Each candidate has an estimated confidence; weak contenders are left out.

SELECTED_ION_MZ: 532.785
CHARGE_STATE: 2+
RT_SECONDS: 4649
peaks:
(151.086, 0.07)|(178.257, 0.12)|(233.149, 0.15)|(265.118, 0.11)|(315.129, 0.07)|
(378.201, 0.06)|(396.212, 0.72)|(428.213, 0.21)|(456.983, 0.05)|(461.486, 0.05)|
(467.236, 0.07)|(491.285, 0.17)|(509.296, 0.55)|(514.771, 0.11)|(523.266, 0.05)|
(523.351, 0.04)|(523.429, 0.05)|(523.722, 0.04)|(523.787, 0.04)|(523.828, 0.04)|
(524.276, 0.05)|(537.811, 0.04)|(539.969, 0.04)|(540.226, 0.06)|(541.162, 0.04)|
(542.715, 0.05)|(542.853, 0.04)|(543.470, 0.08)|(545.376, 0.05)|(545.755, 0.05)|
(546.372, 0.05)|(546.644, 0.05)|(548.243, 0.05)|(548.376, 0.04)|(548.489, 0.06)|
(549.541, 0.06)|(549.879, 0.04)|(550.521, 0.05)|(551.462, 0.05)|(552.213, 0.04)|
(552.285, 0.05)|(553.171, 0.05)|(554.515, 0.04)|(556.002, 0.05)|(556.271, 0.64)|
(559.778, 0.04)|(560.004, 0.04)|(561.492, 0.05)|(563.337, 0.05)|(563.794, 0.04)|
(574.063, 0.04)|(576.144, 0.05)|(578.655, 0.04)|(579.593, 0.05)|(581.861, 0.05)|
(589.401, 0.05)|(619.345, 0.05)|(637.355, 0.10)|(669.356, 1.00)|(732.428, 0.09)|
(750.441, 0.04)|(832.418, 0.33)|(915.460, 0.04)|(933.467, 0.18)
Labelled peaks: y2 +TL at 233.149 | y3 +Y at 396.212 | y4 +I at 509.296 | y5 +Q at 637.355 | y6 +L at 750.441 | b3 +DAQ at 315.129 | b4 +L at 428.213 | b5 +Q at 556.271 | b6 +I at 669.356 | b7 +Y at 832.418 | b8 +T at 933.467 | y3-H2O at 378.201 | y4-H2O at 491.285 | y5-H2O at 619.345 | y6-H2O at 732.428 | b8-H2O at 915.460 | int(YT) at 265.118
Candidates:
* DAQLQIYTL [99%]
Modifications: none | Formula: C48H77N11O16 | Theoretical neutral mass: 1063.5550 Da | Backbone bonds with an ion: 6 of 8 | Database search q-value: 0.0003 | Observed mass: 1063.555 Da

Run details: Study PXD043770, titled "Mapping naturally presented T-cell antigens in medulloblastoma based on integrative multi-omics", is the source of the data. Sample species: Homo sapiens. The sample: material: brain tumor tissue; clinical group: medulloblastoma; extract: HLA class I immunoprecipitation (W6/32). Digestion enzyme: none used. Instrument: Orbitrap Fusion Lumos; fragmentation: CID.